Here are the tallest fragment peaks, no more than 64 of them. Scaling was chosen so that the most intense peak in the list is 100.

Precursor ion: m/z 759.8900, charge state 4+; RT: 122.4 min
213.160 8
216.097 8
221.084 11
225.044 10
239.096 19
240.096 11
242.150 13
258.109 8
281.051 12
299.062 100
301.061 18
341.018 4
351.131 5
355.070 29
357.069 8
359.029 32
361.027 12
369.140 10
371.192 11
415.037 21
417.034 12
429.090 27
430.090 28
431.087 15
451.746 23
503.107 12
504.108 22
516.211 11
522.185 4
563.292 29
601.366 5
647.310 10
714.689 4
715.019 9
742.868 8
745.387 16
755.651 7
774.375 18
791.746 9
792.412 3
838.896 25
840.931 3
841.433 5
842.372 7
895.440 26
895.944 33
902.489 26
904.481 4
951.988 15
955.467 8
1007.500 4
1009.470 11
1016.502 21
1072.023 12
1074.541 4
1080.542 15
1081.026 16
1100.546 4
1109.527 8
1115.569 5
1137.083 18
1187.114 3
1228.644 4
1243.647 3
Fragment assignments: y5 = 563.292 | y8 = 902.489 | y8(2+) = 451.746 | y10 = 1074.541 | y14(2+) = 774.375 | y15(2+) = 838.896 | y16(2+) = 895.440 | y17(2+) = 951.988 | y18(2+) = 1016.502 | y19(2+) = 1080.542 | y20(2+) = 1137.083 | b2 = 216.097 | y18-H2O(2+) = 1007.500 | y19-NH3(2+) = 1072.023 | b6-NH3 = 647.310 | b7-H2O = 745.387 | b10-H2O = 1115.569 | b11-H2O = 1228.644 | internal LQE = 371.192 | y16(2+) M+1 = 895.944
Best match: QSTSFLVLQEILESEEKGDPNKPSGFR isolated at M+1
Probability correct: 90%
Share of listed intensity explained: 36%
Backbone bonds with an ion: 11 of 26
Stretches of unproven order: Q1-S2, T3-V7, S14-K17, G18-D19, P20-K22, P23-R27

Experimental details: Organism(s): Homo sapiens. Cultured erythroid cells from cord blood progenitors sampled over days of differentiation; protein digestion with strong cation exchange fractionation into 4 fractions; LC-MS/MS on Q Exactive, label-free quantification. Proteolysis: trypsin. The fragmentation method was HCD.